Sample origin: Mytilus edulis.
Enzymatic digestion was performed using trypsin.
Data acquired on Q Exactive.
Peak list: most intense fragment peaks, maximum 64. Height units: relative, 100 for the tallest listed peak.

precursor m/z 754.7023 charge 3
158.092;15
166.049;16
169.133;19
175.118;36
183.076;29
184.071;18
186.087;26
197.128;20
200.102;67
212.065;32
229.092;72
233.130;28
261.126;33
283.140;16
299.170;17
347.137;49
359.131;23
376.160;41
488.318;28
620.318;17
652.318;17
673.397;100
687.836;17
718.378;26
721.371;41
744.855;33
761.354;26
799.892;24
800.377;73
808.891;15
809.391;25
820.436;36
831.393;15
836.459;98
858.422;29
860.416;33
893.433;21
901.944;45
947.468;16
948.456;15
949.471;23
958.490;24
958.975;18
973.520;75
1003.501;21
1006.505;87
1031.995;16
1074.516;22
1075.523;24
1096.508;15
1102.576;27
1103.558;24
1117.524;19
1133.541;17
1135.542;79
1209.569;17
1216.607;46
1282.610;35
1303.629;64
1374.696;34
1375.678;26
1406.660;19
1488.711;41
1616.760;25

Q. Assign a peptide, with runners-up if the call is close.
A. AQM[Oxidation]LSVQNASNEHYGQSLLR - secure, 99%

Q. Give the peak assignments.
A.
  673.397 y6+
  836.459 y7+
  973.520 y8+
  800.377 y14-NH3++
  200.102 b2+
  1303.629 y11+
  347.137 b3+
  1216.607 y10+
  901.944 y16++
  1488.711 y13+
  175.118 y1+
  1374.696 y12+
  261.126 internal M[Oxidation]L
  744.855 y13++
  858.422 y15++
  183.076 b2-NH3+
  488.318 y4+
  233.130 internal M[Oxidation]L-CO
  1102.576 y9+
  186.087 internal NA
  809.391 y14++ isotope
  1616.760 y14+
  958.490 y17++
  799.892 y14-H2O++
  949.471 y17-H2O++
  893.433 y16-NH3++
  687.836 y12++
  652.318 y11++
  283.140 b3-CH4SO+
  1031.995 y18++
  808.891 y14++
  158.092 y1-NH3+

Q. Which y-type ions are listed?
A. y1, y4, y6, y7, y8, y9, y10, y11, y12, y13, y14, y15, y16, y17 and y18.

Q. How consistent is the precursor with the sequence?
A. The calculated m/z comes out at 754.7026, for an error of -0.4 ppm.

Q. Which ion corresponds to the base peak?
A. Peak m/z 673.397 -> y6+: the last 6 residues (GQSLLR), charge 1+.